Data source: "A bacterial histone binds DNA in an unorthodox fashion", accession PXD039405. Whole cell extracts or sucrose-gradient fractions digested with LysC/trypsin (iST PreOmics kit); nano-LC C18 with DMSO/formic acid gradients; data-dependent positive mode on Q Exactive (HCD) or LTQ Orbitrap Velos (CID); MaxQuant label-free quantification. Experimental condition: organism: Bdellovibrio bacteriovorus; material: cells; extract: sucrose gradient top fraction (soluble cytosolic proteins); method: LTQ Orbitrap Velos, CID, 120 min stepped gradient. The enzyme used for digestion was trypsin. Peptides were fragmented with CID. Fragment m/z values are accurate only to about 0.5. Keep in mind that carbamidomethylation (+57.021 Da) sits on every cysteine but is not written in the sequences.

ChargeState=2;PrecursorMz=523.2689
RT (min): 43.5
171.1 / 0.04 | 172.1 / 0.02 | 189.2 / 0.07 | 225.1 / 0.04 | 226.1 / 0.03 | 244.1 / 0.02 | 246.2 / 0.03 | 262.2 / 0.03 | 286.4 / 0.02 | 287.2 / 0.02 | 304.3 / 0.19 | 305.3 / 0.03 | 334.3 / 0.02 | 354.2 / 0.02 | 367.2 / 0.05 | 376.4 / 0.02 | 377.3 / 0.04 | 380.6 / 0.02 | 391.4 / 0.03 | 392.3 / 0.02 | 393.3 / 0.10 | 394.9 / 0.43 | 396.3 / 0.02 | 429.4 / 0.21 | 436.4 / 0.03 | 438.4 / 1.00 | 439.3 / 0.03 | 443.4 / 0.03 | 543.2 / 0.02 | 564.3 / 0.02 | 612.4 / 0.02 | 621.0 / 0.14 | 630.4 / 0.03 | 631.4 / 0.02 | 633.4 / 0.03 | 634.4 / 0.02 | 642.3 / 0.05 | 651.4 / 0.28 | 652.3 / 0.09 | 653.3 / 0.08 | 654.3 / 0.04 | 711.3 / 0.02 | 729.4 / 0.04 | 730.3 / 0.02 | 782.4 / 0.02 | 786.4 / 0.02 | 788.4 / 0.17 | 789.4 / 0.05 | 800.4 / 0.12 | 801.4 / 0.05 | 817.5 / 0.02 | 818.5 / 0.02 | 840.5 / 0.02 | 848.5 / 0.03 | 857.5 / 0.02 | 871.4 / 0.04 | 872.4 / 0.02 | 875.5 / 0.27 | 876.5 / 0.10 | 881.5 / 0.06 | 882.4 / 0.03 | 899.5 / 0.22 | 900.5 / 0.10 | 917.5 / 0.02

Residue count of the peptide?
It contains 9 residues.

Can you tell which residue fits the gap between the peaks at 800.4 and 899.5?
Difference 99.1, in line with valine (V) (residue mass 99.1).

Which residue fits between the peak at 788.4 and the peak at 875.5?
A residue mass of 87.0, that of serine (S), matches the observed gap of 87.1.

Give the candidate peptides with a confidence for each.
GLSHEEFVK (0.99)

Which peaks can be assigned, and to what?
{"y2 +VK": 246.2, "y3 +F": 393.3, "y5 +EE": 651.4, "y6 +H": 788.4, "y6++": 394.9, "y7 +S": 875.5, "y7++": 438.4, "b2 +GL": 171.1, "b7": 800.4, "b8 +V": 899.5, "y5-H2O": 633.4, "y7-H2O": 857.5, "y7-H2O++": 429.4, "b4-H2O": 377.3, "b7-H2O": 782.4, "b8-H2O": 881.5, "y5 13C": 652.3, "y6 13C": 789.4, "b7 13C": 801.4, "y7 13C": 876.5, "b8-H2O 13C": 882.4, "b8 13C": 900.5}

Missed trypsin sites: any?
Zero missed sites.